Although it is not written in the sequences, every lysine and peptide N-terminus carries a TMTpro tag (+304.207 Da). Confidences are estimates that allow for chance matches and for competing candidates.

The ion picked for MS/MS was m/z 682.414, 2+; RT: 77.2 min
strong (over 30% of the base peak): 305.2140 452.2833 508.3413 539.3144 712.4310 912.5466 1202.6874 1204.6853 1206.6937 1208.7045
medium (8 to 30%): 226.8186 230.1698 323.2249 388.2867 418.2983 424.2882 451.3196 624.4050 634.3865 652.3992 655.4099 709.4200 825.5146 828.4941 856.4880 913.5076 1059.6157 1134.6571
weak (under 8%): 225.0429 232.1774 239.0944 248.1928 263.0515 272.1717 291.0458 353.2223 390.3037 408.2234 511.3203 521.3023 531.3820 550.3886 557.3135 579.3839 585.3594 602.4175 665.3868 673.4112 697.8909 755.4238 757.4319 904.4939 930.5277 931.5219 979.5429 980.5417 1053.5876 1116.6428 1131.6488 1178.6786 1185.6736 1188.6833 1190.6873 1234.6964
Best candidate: FSIGFGK
P(correct): 60%
Other candidates: FSLGFGK, 35%
Leucine and isoleucine cannot be told apart here.
Fragment annotation, assuming the first: 305.2140 -> cleaved tag | 424.2882 -> a1 | 451.3196 -> y1 | 452.2833 -> b1 | 508.3413 -> y2 | 511.3203 -> a2 | 521.3023 -> b2-18 | 539.3144 -> b2 | 624.4050 -> a3 | 634.3865 -> b3-18 | 652.3992 -> b3 | 655.4099 -> y3 | 673.4112 -> precursor-18(2+) | 709.4200 -> b4 | 712.4310 -> y4 | 825.5146 -> y5 | 828.4941 -> a5 | 856.4880 -> b5 | 912.5466 -> y6 | 913.5076 -> b6

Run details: The protease used was trypsin. The mass spectrometer was Orbitrap Fusion Lumos.